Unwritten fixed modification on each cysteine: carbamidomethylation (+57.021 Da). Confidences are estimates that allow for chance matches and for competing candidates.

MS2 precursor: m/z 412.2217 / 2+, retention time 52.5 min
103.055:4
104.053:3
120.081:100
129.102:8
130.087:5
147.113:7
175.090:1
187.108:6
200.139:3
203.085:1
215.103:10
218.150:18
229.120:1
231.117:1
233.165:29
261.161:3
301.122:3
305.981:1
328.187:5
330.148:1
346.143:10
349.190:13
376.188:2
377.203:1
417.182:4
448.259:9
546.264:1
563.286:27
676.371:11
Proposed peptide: FLDVMAK (confidence 99%)
Mods: none; Chemical formula: C38H62N8O10S; Calculated mass: 822.4310 Da; Explained intensity: 96%; Backbone bonds with an ion: 6 of 6; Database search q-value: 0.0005; Protein match: 2-hydroxyisocaproyl-CoA dehydratase activator (hadI, Q5U925); Protein positions: 132-138; Organism: Clostridioides difficile; Order not shown by the fragments: none
Peak identities: 104.053: imm. M | 120.081: imm. F | 129.102: y(1)-H2O | 130.087: y(1)-NH3 | 147.113: y(1) | 175.090: int(MA-CO) | 187.108: int(DV-CO) | 200.139: y(2)-H2O | 203.085: int(MA) | 215.103: int(DV) | 218.150: y(2) | 229.120: int(LD) | 231.117: int(VM) | 233.165: a(2) | 261.161: b(2) | 328.187: int(LDV) | 346.143: int(DVM) | 349.190: y(3) | 376.188: b(3) | 417.182: int(DVMA) | 448.259: y(4) | 546.264: y(5)-NH3 | 563.286: y(5) | 676.371: y(6)

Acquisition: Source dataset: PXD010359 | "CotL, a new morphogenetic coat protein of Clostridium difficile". The sample originates from Clostridioides difficile 630. Sample conditions: strain: 630; material: spores; extract: total spore proteins, urea 8 M. Digestion enzyme: trypsin. Instrument = Q Exactive HF; fragmentation = HCD.